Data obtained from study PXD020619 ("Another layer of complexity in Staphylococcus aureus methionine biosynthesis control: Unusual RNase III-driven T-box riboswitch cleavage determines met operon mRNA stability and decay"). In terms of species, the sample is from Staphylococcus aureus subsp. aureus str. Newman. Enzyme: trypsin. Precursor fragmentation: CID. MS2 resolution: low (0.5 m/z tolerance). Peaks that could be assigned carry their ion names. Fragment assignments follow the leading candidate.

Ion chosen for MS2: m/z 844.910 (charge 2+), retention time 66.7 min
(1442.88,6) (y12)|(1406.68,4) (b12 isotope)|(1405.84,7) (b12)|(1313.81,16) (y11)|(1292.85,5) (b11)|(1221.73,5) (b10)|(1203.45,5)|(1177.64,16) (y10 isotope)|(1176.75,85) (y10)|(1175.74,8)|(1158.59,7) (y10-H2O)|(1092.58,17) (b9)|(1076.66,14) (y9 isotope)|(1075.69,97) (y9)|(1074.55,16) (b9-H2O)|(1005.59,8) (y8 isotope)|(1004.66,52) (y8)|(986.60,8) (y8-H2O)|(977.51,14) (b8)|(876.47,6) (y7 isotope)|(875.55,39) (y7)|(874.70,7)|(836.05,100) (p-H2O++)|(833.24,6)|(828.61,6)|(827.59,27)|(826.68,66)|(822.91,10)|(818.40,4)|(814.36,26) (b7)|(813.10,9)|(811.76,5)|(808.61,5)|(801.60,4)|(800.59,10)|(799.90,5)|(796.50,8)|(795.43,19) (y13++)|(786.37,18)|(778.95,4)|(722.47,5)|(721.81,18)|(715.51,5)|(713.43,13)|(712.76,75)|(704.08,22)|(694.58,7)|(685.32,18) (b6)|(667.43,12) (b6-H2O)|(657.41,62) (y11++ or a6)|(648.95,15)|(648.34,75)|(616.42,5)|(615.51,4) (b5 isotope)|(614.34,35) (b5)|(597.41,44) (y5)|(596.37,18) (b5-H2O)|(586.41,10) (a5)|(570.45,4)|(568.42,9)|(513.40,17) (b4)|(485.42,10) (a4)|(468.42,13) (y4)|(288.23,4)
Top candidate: VFEHTAEYDEAIVR(+10)
Certainty: 99%
Competing matches: none close
Modified residues: a heavy SILAC label on R14
Molecular formula: C69[13C]6H111N15[15N]4O25
Monoisotopic mass: 1687.8081 Da
Explained intensity: 64%
Backbone bonds with an ion: 12 of 13
Protein: Bifunctional purine biosynthesis protein PurH (purH, A6QFT1)